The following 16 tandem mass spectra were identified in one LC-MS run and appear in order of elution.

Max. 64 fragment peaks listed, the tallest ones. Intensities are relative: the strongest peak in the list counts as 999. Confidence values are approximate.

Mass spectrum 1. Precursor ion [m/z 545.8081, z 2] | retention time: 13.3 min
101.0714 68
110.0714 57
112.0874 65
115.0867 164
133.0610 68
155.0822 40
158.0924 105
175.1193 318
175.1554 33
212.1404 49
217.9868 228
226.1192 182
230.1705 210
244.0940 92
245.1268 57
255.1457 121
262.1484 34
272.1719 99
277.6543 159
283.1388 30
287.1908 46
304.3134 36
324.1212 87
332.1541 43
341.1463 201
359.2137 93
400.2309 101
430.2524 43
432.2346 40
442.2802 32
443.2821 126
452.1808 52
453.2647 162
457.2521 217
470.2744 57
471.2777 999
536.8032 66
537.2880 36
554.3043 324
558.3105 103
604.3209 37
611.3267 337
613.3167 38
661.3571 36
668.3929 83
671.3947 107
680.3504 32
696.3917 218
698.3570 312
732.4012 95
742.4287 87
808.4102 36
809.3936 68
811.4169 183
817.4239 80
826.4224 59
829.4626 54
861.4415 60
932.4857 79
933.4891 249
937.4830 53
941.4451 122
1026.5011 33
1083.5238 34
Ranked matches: {"[TMT6plex]-EAQLASSR": "99%"}
Molecular formula: C42[13C]4H80N13[15N]O16
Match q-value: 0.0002
Protein match: DNA repair protein RAD50 (Rad50, Q9JIL8)
Peak assignments: 101.0714 = imm(Q); 112.0874 = imm(R-17); 158.0924 = y1-17; 175.1193 = y1; 230.1705 = cleaved tag; 245.1268 = y2-17; 262.1484 = y2; 332.1541 = y3-17; 359.2137 = b1; 430.2524 = b2; 536.8032 = precursor-18^2; 537.2880 = precursor-17^2; 558.3105 = b3; 661.3571 = y6; 671.3947 = b4; 732.4012 = y7; 742.4287 = b5; 829.4626 = b6
Probable second peptide in the scan: [TMT6plex]-GPSPQDQSGPGGAPR (3+), giving 272.1719 = y2; 400.2309 = y4; 457.2521 = y5; 471.2777 = b3; 554.3043 = y6; 611.3267 = y7; 696.3917 = b5; 698.3570 = y8; 811.4169 = b6; 826.4224 = y9; 941.4451 = y10; 1026.5011 = b8; 1083.5238 = b9

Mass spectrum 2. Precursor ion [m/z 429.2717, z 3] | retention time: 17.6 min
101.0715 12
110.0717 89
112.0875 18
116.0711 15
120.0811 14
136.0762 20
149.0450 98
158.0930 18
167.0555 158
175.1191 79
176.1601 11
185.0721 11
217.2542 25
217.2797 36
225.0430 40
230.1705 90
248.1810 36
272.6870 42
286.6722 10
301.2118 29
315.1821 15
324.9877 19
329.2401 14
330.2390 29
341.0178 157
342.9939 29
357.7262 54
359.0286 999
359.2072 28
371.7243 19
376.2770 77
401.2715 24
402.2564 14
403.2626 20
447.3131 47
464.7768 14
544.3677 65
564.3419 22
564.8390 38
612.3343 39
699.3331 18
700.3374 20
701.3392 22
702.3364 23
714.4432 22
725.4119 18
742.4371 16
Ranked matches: {"[TMT6plex]-REGGLPAK[TMT6plex]": "90%"}
Molecular formula: C51[13C]8H102N14[15N]2O15
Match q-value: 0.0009
Peak assignments: 112.0875 = imm(R-17); 230.1705 = cleaved tag; 272.6870 = y3^2; 286.6722 = b3^2; 315.1821 = b4^2; 371.7243 = b5^2; 376.2770 = y1; 447.3131 = y2; 544.3677 = y3; 612.3343 = b4-17; 714.4432 = a5; 725.4119 = b5-17; 742.4371 = b5

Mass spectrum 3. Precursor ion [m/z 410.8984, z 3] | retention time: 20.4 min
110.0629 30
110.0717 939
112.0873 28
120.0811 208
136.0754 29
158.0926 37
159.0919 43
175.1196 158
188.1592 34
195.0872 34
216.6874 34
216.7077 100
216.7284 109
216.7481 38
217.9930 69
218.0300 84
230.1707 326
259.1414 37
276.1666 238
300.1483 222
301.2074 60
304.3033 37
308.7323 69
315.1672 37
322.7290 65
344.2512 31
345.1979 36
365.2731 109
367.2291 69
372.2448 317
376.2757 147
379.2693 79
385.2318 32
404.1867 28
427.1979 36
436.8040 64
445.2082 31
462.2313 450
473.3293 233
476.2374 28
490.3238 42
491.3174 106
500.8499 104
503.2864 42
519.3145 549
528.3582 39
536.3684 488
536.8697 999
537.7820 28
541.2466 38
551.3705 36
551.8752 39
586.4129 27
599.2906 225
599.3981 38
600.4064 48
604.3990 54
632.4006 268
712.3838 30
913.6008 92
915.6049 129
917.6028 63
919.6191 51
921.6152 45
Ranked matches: {"[TMT6plex]-AAFLHGETR": "99%"}
Molecular formula: C52[13C]4H88N15[15N]O15
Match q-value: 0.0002
Protein match: Ribonuclease P/MRP subunit p30 (Rpp30, A0A8I6AG83)
Peak assignments: 110.0717 = imm(H); 112.0873 = imm(R-17); 120.0811 = imm(F); 158.0926 = y1-17; 175.1196 = y1; 195.0872 = int(HG); 230.1707 = cleaved tag; 259.1414 = y2-17; 276.1666 = y2; 300.1483 = y5^2; 301.2074 = b1; 344.2512 = a2; 372.2448 = b2; 385.2318 = b5^2; 445.2082 = y4-17; 462.2313 = y4; 491.3174 = a3; 519.3145 = b3; 599.2906 = y5; 604.3990 = a4; 632.4006 = b4

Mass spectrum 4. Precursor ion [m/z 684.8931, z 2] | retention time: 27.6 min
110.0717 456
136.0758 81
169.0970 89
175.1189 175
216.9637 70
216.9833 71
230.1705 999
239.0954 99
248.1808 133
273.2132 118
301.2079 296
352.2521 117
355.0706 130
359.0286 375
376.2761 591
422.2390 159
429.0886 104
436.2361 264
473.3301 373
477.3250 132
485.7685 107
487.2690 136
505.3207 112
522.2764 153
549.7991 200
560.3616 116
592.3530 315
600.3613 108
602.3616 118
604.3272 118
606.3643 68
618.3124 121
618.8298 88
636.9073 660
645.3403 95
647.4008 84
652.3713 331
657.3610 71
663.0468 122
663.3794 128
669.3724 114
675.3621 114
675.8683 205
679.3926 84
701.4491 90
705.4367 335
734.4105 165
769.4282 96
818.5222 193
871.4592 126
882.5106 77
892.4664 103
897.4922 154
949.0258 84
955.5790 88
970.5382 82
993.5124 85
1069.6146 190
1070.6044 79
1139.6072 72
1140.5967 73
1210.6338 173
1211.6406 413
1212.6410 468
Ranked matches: {"[TMT6plex]-GAELYETK[TMT6plex]": "90%"}
Molecular formula: C56[13C]8H103N11[15N]2O19
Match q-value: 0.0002
Peak assignments: 136.0758 = imm(Y); 230.1705 = cleaved tag; 376.2761 = y1; 477.3250 = y2; 487.2690 = b3; 600.3613 = b4; 606.3643 = y3; 769.4282 = y4; 882.5106 = y5; 892.4664 = b6; 993.5124 = b7
Probable second peptide in the scan: [TMT6plex]-VYQNHVQHLISEK[TMT6plex] (3+), giving 505.3207 = y2; 592.3530 = y3; 705.4367 = y4; 818.5222 = y5; 871.4592 = b5; 955.5790 = y6; 970.5382 = b6

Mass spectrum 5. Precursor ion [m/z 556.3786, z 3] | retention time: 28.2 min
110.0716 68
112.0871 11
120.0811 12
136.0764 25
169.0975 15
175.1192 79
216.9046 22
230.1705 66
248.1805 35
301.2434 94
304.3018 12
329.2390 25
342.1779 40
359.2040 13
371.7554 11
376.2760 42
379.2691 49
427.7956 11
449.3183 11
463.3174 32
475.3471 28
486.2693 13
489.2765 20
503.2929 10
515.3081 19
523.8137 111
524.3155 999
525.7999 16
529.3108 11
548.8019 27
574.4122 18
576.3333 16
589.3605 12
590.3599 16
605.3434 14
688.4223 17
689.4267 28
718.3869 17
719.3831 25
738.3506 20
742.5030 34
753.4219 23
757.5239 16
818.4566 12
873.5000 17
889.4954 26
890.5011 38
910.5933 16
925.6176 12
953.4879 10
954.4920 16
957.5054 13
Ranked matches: {"[TMT6plex]-K[TMT6plex]VAPAPAVVK[TMT6plex]": "90%"}
Molecular formula: C70[13C]12H142N15[15N]3O17
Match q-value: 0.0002
Peak assignments: 230.1705 = cleaved tag; 371.7554 = y5^2; 376.2760 = y1; 379.2691 = b3^2; 427.7956 = b4^2; 463.3174 = b5^2; 475.3471 = y2; 574.4122 = y3; 742.5030 = y5; 757.5239 = b3; 910.5933 = y7; 925.6176 = b5

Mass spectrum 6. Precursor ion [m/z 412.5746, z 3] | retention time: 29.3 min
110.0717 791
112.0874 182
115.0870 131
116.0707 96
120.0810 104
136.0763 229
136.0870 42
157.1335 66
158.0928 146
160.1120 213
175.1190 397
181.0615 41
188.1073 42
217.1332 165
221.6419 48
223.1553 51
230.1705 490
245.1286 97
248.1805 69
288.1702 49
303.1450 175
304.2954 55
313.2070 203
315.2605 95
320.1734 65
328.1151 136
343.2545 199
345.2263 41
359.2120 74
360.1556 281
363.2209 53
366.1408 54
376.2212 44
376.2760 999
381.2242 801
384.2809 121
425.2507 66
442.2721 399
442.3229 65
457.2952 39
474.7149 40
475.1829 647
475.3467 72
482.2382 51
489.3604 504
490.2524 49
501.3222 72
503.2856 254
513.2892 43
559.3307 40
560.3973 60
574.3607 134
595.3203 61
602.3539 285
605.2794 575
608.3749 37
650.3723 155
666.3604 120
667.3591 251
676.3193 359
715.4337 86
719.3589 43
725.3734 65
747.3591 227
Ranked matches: {"[TMT6plex]-EMDAALK[TMT6plex]": "99%"}
Molecular formula: C48[13C]8H96N10[15N]2O16S
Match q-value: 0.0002
Protein match: Inter-alpha-trypsin inhibitor heavy chain H3 (Itih3, Q63416)
Peak assignments: 230.1705 = cleaved tag; 359.2120 = b1; 376.2760 = y1; 489.3604 = y2; 490.2524 = b2; 560.3973 = y3; 605.2794 = b3; 676.3193 = b4; 719.3589 = a5; 747.3591 = b5

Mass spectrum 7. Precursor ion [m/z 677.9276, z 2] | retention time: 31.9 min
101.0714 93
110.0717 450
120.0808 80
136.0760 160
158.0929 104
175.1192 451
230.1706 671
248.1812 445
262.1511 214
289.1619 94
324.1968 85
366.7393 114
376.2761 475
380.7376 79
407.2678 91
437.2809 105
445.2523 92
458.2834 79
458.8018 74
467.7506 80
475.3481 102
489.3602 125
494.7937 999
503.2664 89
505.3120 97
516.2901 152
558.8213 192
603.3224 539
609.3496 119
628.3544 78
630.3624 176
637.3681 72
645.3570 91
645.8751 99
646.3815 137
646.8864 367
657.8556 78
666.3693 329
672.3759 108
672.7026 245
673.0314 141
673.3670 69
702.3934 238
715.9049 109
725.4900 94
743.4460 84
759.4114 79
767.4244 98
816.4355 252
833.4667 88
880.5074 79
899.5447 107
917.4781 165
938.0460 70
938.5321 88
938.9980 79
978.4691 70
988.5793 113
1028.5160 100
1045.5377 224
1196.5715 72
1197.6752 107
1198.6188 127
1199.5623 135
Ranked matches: {"[TMT6plex]-ASLEHLVK[TMT6plex]": "90%"}
Molecular formula: C56[13C]8H109N13[15N]2O16
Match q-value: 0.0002
Protein match: FYVE and coiled-coil domain-containing protein 1 (Fyco1, D3Z9D2)
Peak assignments: 110.0717 = imm(H); 230.1706 = cleaved tag; 376.2761 = y1; 475.3481 = y2; 630.3624 = b4; 725.4900 = y4; 767.4244 = b5; 880.5074 = b6
Probable second peptide in the scan: [TMT6plex]-RNFILDQTNVSAAAQR (3+), giving 175.1192 = y1; 445.2523 = y4; 516.2901 = y5; 603.3224 = y6; 702.3934 = y7; 816.4355 = y8; 917.4781 = y9; 988.5793 = b6; 1045.5377 = y10

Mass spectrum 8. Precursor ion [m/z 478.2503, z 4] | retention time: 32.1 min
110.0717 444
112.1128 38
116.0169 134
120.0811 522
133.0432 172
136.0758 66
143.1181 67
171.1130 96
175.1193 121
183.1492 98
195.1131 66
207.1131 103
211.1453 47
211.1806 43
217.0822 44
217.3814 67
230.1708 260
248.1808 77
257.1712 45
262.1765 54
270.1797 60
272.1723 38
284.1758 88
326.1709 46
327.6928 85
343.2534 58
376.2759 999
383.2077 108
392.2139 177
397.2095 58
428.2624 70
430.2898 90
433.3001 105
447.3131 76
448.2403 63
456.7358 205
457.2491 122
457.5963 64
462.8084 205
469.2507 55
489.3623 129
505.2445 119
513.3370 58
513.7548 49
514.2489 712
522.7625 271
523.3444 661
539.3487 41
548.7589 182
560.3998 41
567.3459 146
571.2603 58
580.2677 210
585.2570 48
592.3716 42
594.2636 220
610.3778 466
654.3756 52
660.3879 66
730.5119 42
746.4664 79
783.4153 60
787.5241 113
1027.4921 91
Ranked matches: {"[TMT6plex]-ISHSEEDC[Carbamidomethyl]LSFK[TMT6plex]": "99%"}
Molecular formula: C77[13C]8H134N18[15N]2O27S
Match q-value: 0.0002
Protein match: Complement C3 (C3, P01026)
Peak assignments: 110.0717 = imm(H); 120.0811 = imm(F); 133.0432 = imm(C(cam)); 217.0822 = int(SE); 230.1708 = cleaved tag; 262.1765 = y2^2; 284.1758 = b3^2; 327.6928 = b4^2; 343.2534 = b1; 376.2759 = y1; 383.2077 = b5-18^2; 392.2139 = b5^2; 430.2898 = b2; 456.7358 = b6^2; 505.2445 = b7-18^2; 514.2489 = b7^2; 523.3444 = y2; 539.3487 = a3; 567.3459 = b3; 585.2570 = b8-18^2; 592.3716 = y3-18; 594.2636 = b8^2; 610.3778 = y3; 654.3756 = b4; 783.4153 = b5; 1027.4921 = b7

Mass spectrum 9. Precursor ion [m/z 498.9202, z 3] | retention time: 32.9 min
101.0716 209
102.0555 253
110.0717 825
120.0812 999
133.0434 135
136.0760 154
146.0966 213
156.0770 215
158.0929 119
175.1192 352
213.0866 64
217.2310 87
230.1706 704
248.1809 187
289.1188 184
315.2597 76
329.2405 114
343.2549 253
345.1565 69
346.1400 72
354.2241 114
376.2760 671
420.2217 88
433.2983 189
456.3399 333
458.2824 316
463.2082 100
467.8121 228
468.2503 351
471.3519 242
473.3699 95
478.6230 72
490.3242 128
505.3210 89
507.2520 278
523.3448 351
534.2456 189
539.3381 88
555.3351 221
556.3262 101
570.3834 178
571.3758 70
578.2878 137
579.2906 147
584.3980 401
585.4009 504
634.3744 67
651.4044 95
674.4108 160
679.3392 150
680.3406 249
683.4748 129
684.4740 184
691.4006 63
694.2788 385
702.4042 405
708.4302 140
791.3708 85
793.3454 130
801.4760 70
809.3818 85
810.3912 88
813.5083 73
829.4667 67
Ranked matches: {"[TMT6plex]-VEPFVC[Carbamidomethyl]AQC[Carbamidomethyl]R": "99%"}
Molecular formula: C61[13C]4H104N17[15N]O18S2
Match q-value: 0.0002
Protein match: GATA zinc finger domain containing 2B (Gatad2b, A0A0G2JZR6)
Peak assignments: 101.0716 = imm(Q); 102.0555 = imm(E); 120.0812 = imm(F); 133.0434 = imm(C(cam)); 158.0929 = y1-17; 175.1192 = y1; 230.1706 = cleaved tag; 329.2405 = b1; 458.2824 = b2; 463.2082 = y3; 534.2456 = y4; 555.3351 = b3; 674.4108 = a4; 694.2788 = y5; 702.4042 = b4; 793.3454 = y6; 801.4760 = b5
Probable second peptide in the scan: [TMT6plex]-LLQVETASSSAR (3+), giving 420.2217 = y4; 456.3399 = b2; 507.2520 = y5; 578.2878 = y6; 584.3980 = b3; 679.3392 = y7

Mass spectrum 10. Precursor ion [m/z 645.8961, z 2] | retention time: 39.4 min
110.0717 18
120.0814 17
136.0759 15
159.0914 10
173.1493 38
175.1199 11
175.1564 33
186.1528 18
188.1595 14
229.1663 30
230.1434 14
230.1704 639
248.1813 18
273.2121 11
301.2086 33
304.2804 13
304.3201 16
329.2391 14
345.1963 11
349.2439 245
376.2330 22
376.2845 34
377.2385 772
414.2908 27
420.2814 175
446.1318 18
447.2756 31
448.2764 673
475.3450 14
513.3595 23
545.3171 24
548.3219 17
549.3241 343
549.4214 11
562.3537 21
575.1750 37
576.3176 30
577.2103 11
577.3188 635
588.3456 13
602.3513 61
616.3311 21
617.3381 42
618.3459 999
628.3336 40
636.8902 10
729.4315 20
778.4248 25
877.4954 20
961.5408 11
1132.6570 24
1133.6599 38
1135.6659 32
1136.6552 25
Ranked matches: {"[TMT6plex]-ALVSEWK[TMT6plex]": "90%"}
Molecular formula: C55[13C]8H101N11[15N]2O15
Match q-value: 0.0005
Protein match: DNA damage-binding protein 1 (Ddb1, Q9ESW0)
Peak assignments: 159.0914 = imm(W); 230.1704 = cleaved tag; 273.2121 = a1; 301.2086 = b1; 414.2908 = b2; 513.3595 = b3; 562.3537 = y2; 636.8902 = precursor-18^2; 729.4315 = b5; 778.4248 = y4; 877.4954 = y5

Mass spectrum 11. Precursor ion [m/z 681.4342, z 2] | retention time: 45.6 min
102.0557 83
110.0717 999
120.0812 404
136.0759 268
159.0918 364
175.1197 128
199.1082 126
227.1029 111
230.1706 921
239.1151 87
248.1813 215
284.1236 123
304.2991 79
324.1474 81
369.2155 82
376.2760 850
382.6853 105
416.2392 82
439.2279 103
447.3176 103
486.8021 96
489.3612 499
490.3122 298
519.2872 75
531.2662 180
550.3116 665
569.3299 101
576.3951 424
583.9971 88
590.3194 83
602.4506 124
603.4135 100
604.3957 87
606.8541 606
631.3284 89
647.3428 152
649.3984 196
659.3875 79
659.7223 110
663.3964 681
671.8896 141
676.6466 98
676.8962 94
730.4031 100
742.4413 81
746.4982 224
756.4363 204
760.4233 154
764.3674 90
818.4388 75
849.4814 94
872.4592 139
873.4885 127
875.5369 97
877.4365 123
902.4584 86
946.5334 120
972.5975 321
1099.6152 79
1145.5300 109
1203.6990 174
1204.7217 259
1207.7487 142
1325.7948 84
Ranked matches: {"[TMT6plex]-TGMQILLK[TMT6plex]": "90%"}
Molecular formula: C56[13C]8H114N12[15N]2O15S
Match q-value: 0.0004
Peak assignments: 230.1706 = cleaved tag; 376.2760 = y1; 489.3612 = y2; 519.2872 = b3; 602.4506 = y3; 647.3428 = b4; 760.4233 = b5

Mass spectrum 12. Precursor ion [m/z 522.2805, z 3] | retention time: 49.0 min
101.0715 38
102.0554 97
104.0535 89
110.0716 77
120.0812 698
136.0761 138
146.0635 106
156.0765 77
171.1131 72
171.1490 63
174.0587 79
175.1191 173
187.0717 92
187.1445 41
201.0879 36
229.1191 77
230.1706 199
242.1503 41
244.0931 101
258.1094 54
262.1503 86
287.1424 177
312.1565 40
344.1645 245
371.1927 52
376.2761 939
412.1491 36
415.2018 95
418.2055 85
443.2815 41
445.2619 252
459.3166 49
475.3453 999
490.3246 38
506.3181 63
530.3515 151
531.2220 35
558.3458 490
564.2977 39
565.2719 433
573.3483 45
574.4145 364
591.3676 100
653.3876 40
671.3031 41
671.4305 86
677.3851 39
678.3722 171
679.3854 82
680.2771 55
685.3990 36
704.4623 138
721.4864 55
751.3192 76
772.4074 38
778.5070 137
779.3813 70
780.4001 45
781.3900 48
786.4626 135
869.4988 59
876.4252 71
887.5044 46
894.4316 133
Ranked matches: {"[Acetyl]-MLGAEGGEGFVVK[TMT6plex]": "99%"}
Molecular formula: C67[13C]4H114N15[15N]O21S
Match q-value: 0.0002
Peak assignments: 102.0554 = imm(E); 104.0535 = imm(M); 120.0812 = imm(F); 146.0635 = a1; 171.1131 = int(LG); 174.0587 = b1; 187.0717 = int(EG); 201.0879 = int(AE); 230.1706 = cleaved tag; 242.1503 = int(LGA); 244.0931 = int(EGG); 258.1094 = int(GAE); 287.1424 = b2; 344.1645 = b3; 371.1927 = int(LGAE); 376.2761 = y1; 415.2018 = b4; 475.3453 = y2; 574.4145 = y3; 704.4623 = y4-17; 721.4864 = y4; 778.5070 = y5
Probable second peptide in the scan: [TMT6plex]-ASGIIDTLFQDR (3+), giving 175.1191 = y1; 418.2055 = y3; 445.2619 = b3; 558.3458 = b4; 565.2719 = y4; 671.4305 = b5; 786.4626 = b6; 887.5044 = b7; 894.4316 = y7

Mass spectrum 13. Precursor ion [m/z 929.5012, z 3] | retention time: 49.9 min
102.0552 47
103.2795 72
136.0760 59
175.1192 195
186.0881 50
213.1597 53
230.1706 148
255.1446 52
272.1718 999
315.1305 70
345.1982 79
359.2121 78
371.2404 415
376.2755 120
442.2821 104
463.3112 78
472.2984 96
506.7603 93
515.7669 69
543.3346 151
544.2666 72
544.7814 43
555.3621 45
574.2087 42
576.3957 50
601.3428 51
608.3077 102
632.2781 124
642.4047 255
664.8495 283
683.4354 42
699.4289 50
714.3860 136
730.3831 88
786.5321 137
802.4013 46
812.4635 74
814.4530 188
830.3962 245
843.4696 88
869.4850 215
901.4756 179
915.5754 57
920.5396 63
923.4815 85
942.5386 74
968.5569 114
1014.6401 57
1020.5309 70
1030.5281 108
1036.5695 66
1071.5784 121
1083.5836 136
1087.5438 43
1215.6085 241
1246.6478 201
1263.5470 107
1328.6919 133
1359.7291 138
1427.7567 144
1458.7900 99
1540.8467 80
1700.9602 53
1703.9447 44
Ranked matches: {"[TMT6plex]-EIAVGDSEGQIVIYDVGEQIAVPR": "99%"}
Molecular formula: C120[13C]4H201N30[15N]O41
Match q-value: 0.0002
Protein match: Cytoplasmic dynein 1 intermediate chain 2 (Dync1i2, Q62871)
Peak assignments: 102.0552 = imm(E); 136.0760 = imm(Y); 175.1192 = y1; 186.0881 = int(GQ); 213.1597 = int(IV); 230.1706 = cleaved tag; 255.1446 = y2-17; 272.1718 = y2; 315.1305 = int(EGQ); 359.2121 = b1; 371.2404 = y3; 442.2821 = y4; 472.2984 = b2; 543.3346 = b3; 555.3621 = y5; 642.4047 = b4; 699.4289 = b5; 812.4635 = y7; 814.4530 = b6; 869.4850 = y8; 901.4756 = b7; 968.5569 = y9; 1030.5281 = b8; 1083.5836 = y10; 1087.5438 = b9; 1215.6085 = b10; 1246.6478 = y11; 1328.6919 = b11; 1359.7291 = y12; 1427.7567 = b12; 1458.7900 = y13; 1540.8467 = b13

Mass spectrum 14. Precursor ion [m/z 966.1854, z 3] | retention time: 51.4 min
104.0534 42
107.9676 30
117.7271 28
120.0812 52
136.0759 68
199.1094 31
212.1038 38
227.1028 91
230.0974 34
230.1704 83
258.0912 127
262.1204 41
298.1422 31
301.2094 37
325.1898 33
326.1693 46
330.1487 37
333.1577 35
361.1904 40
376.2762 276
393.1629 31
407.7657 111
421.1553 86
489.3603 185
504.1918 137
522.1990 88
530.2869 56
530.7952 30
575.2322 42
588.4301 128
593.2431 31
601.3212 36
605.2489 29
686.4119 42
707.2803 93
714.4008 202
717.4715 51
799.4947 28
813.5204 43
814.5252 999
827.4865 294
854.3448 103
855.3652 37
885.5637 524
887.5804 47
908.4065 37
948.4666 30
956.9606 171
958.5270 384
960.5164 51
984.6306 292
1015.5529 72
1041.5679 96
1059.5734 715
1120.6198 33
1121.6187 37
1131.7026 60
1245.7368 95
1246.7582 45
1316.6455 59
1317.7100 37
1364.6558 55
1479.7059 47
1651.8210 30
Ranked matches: {"[TMT6plex]-AENGLLMTPC[Carbamidomethyl]YTANFVAPEVLK[TMT6plex]": "99%"}
Molecular formula: C125[13C]8H212N28[15N]2O37S2
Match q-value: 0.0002
Peak assignments: 104.0534 = imm(M); 120.0812 = imm(F); 136.0759 = imm(Y); 199.1094 = int(TP); 227.1028 = int(PE); 230.0974 = int(PC[Carbamidomethyl]-28); 230.1704 = cleaved tag; 258.0912 = int(PC[Carbamidomethyl]); 262.1204 = int(NF); 298.1422 = int(APE); 301.2094 = b1; 326.1693 = int(PEV); 330.1487 = int(MTP); 333.1577 = int(ANF); 361.1904 = int(NFV); 376.2762 = y1; 407.7657 = y5^2; 421.1553 = int(PC[Carbamidomethyl]Y); 489.3603 = y2; 522.1990 = int(TPC[Carbamidomethyl]Y); 588.4301 = y3; 593.2431 = int(PC[Carbamidomethyl]YTA); 601.3212 = b4; 707.2803 = int(PC[Carbamidomethyl]YTAN); 714.4008 = b5; 717.4715 = y4; 799.4947 = a6; 814.5252 = y5; 827.4865 = b6; 885.5637 = y6; 958.5270 = b7; 960.5164 = precursor-17^3; 984.6306 = y7; 1041.5679 = b8-18; 1059.5734 = b8; 1131.7026 = y8; 1245.7368 = y9; 1316.6455 = b10; 1479.7059 = b11; 1651.8210 = b13

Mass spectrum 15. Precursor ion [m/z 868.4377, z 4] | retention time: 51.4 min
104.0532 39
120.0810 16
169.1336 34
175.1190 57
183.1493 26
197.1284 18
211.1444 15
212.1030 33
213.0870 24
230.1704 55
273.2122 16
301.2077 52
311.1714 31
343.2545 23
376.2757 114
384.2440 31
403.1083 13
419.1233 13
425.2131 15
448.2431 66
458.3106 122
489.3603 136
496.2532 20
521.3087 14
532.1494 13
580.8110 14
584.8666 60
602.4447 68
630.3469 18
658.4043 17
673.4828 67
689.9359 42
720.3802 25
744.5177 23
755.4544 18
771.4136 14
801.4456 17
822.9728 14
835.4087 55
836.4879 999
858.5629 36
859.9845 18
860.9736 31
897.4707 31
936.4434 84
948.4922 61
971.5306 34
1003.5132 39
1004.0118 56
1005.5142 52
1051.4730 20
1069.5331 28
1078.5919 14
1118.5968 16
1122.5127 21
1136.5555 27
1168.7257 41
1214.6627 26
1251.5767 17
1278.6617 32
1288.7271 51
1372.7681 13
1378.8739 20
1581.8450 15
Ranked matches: {"[TMT6plex]-IDPLTLDGLHM[Oxidation]LNDPDMVLADPATEDTFR": "90%"}
Molecular formula: C148[13C]4H241N36[15N]O51S2
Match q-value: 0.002
Peak assignments: 104.0532 = imm(M); 120.0810 = imm(F); 175.1190 = y1; 230.1704 = cleaved tag; 343.2545 = b1; 897.4707 = b14^2; 936.4434 = y8; 1003.5132 = b16^2; 1004.0118 = b16^2+i; 1051.4730 = y9; 1122.5127 = y10

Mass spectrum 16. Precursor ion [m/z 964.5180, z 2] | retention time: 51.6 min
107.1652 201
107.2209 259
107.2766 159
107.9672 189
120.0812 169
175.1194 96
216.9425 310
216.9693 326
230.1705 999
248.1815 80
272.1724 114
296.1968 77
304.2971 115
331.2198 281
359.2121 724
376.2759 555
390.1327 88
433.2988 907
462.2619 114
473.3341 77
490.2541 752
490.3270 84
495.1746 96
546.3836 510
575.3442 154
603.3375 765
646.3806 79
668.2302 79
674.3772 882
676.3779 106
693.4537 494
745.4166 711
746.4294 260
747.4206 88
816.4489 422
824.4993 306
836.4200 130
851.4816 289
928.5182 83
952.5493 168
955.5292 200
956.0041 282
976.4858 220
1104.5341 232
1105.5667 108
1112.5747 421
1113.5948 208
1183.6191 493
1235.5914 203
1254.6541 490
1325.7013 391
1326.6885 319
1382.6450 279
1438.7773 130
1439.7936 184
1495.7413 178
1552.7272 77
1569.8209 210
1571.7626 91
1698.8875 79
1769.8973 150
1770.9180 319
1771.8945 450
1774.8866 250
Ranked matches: {"[TMT6plex]-EMLAAAC[Carbamidomethyl]QMFLGK[TMT6plex]": "99%"}
Molecular formula: C79[13C]8H144N18[15N]2O22S3
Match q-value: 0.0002
Peak assignments: 120.0812 = imm(F); 230.1705 = cleaved tag; 331.2198 = a1; 359.2121 = b1; 376.2759 = y1; 433.2988 = y2; 462.2619 = a2; 490.2541 = b2; 546.3836 = y3; 575.3442 = a3; 603.3375 = b3; 646.3806 = a4; 674.3772 = b4; 693.4537 = y4; 745.4166 = b5; 816.4489 = b6; 824.4993 = y5; 952.5493 = y6; 956.0041 = precursor-17^2; 976.4858 = b7; 1104.5341 = b8; 1112.5747 = y7; 1183.6191 = y8; 1235.5914 = b9; 1254.6541 = y9; 1325.7013 = y10; 1382.6450 = b10; 1438.7773 = y11; 1495.7413 = b11; 1569.8209 = y12

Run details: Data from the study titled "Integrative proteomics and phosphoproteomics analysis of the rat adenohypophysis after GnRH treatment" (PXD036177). The sample under study is from Rattus norvegicus. Conditions of this sample: material: adenohypophysis; multiplexed conditions: negative control and GnRH (gonadorelin) treated. Digest: trypsin. How were the spectra acquired? On Q Exactive HF, using HCD.